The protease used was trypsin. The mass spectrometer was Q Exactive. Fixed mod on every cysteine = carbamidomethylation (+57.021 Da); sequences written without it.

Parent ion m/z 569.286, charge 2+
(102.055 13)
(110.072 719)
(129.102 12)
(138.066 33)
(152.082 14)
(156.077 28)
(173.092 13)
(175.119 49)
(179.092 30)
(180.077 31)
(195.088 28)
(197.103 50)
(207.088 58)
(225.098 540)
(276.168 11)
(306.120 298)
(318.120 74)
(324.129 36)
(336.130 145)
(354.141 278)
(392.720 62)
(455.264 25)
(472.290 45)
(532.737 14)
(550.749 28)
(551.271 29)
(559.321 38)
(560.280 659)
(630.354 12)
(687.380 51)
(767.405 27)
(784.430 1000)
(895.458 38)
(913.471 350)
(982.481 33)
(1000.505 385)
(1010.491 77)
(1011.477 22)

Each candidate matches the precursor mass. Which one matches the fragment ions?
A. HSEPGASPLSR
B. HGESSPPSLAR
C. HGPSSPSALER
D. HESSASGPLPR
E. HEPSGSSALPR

Candidate A: HSEPGASPLSR. Matched b and y ion counts: 11 for A, 4 for B, 3 for C, 5 for D and 4 for E.

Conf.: confident
Assigned peaks: 102.06: imm E, 110.07: imm H, 175.12: y1, 197.10: a2, 207.09: b2-H2O, 225.10: b2, 336.13: b3-H2O, 354.14: b3, 392.72: y8^2+, 455.26: y4-NH3, 472.29: y4, 559.32: y5, 560.28: precursor-H2O^2+, 630.35: y6, 687.38: y7, 767.41: y8-NH3, 784.43: y8, 895.46: y9-H2O, 913.47: y9, 982.48: y10-H2O, 1000.51: y10